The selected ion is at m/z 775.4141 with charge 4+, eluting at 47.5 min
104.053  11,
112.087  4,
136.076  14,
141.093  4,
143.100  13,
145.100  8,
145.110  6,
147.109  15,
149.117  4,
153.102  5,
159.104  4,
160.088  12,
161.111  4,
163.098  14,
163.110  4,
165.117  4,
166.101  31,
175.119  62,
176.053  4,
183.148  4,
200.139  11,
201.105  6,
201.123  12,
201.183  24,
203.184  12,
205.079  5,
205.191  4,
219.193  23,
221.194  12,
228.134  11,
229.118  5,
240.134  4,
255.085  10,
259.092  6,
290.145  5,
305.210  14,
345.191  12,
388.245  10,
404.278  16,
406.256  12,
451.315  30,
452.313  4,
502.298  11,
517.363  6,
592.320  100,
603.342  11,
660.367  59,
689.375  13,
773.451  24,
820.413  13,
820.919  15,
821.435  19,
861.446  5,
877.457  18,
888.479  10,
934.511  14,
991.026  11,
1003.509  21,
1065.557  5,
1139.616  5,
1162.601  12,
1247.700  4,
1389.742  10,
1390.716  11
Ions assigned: y1 +R at 175.119; y2 +D at 290.145; y4 +VI at 502.298; y5 +T at 603.342; y6 +G at 660.367; y7 +I at 773.451; y8 +D at 888.479; y9 +D at 1003.509; b1 +[iTRAQ8plex]-T at 406.256; b3 +AD at 592.320; b4 +P at 689.375; b5 +M at 820.413; b12++ at 820.919; b13++ +L at 877.457; b15++ +LN at 991.026; b18++ +IDD at 1162.601; internal-LN-CO at 200.139; internal-TV at 201.123; internal-LN at 228.134; internal-ID at 229.118; M immonium at 104.053; R-NH3 immonium at 112.087; cleaved tag at 305.210
Peptide: [iTRAQ8plex]-TADPMPMLRPPELLNIDDIGTVIDR picked at isotope +2, 0.99
Modified residues: an iTRAQ 8-plex tag on the N-terminus | Molecular formula: C128[13C]7H226N35[15N]O42S2 | Calculated mass: 3095.6302 Da | Matched intensity: 53% | Bonds covered: 15 of 24 | Protein match: Uncharacterized protein (MAE_47320, B0JUV6) | Protein positions: 21-45 | Precursor neutral mass: 3097.627 Da (M+2 peak) | Order not fixed by the main ion series: A2-D3, P6-E12, L14-N15, V22-I23

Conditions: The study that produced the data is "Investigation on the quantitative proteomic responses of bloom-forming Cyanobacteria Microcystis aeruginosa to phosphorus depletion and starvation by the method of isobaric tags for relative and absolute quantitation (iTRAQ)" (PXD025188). Biological source: Microcystis aeruginosa. Experimental condition: strain: FACHB-905; material: cells; medium: BG-11 with varied phosphorus; time: 7 days; mixed conditions: phosphorus 5.4 mg/L (2 replicates), 0.054 mg/L (3 replicates), 0 mg/L (3 replicates); fraction: SCX fraction 6. The digest was prepared with trypsin. Instrument and fragmentation method: Q Exactive HF, HCD.